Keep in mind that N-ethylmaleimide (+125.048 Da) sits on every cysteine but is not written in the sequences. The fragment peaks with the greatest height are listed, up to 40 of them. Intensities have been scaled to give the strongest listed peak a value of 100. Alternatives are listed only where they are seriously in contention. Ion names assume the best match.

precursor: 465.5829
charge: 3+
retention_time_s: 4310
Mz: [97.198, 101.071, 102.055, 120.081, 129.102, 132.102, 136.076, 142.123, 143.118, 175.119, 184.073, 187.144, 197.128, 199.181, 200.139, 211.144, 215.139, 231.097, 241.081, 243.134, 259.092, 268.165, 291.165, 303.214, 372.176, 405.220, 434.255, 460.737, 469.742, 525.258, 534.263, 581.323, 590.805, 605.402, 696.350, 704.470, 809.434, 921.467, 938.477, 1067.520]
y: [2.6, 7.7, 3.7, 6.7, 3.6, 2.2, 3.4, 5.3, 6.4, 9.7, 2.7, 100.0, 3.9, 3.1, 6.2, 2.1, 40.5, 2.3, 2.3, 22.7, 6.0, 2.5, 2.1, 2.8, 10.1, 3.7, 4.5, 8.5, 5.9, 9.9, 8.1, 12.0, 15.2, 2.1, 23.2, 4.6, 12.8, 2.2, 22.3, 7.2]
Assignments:
* 175.119 = y1 +R
* 303.214 = y2 +K
* 434.255 = y3 +M
* 581.323 = y4 +F
* 291.165 = y4++
* 696.350 = y5 +D
* 809.434 = y6 +I
* 405.220 = y6++
* 938.477 = y7 +E
* 469.742 = y7++
* 1067.520 = y8 +E
* 534.263 = y8++
* 590.805 = y9++ +L
* 215.139 = b2 +TI
* 460.737 = y7-H2O++
* 525.258 = y8-H2O++
* 197.128 = b2-H2O
* 187.144 = a2
* 231.097 = internal-EE-CO
* 241.081 = internal-EE-H2O
* 243.134 = internal-LE
* 259.092 = internal-EE
* 372.176 = internal-LEE
* 102.055 = imm(E)
* 120.081 = imm(F)
Potential peptides:
1) TILEEIDFMKR, 0.99
Monoisotopic mass: 1393.7275 Da | Explained intensity: 86% | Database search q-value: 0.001 | Residues the ladder does not order: T1-I2

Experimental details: Sample origin: Caenorhabditis elegans. The sample: material: whole worms; genotype: wild type; time: day 5 of adulthood; extract: diGly (K-ε-GG) peptide enrichment; treatment: vector RNAi (control). Cleaved with trypsin. Recorded with HCD fragmentation (instrument: Q Exactive HF).